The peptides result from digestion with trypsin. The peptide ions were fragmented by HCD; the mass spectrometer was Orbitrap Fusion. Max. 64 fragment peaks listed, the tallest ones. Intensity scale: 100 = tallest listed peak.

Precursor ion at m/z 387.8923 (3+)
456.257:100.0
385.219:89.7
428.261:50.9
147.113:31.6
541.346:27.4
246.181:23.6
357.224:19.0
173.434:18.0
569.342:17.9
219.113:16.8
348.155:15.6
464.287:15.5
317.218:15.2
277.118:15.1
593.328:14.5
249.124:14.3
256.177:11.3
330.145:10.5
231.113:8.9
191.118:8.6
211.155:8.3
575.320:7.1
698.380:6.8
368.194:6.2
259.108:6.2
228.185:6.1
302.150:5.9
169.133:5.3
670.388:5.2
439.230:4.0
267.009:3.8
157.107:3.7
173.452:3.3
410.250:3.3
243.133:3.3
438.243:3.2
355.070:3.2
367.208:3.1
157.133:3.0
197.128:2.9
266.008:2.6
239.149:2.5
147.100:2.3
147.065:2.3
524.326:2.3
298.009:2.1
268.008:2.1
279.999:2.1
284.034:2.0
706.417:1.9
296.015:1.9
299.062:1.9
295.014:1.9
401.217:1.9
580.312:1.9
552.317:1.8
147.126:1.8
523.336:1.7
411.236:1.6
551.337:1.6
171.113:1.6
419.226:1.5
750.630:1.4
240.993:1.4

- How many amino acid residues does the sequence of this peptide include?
  It has 10 residues.

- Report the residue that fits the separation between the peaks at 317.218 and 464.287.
  For a gap of 147.069, the match is phenylalanine (F), with residue mass 147.068.

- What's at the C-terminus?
  It is lysine (K).

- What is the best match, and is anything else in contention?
  RVEAIEFAVK
Est. probability: 0.99

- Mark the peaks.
  * 147.11 = y1
* 246.18 = y2
* 317.22 = y3
* 464.29 = y4
* 593.33 = y5
* 706.42 = y6
* 256.18 = b2
* 385.22 = b3
* 456.26 = b4
* 569.34 = b5
* 698.38 = b6
* 575.32 = y5-H2O
* 239.15 = b2-NH3
* 367.21 = b3-H2O
* 368.19 = b3-NH3
* 438.24 = b4-H2O
* 439.23 = b4-NH3
* 552.32 = b5-NH3
* 228.19 = a2
* 357.22 = a3
* 428.26 = a4
* 541.35 = a5
* 670.39 = a6
* 171.11 = internal-AV
* 191.12 = internal-FA-CO
* 219.11 = internal-FA
* 243.13 = internal-IE
* 249.12 = internal-EF-CO
* 259.11 = internal-EF-H2O
* 277.12 = internal-EF
* 330.15 = internal-EFA-H2O
* 348.16 = internal-EFA

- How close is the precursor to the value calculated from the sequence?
  Calculated m/z: 387.8924; error: -0.2 ppm.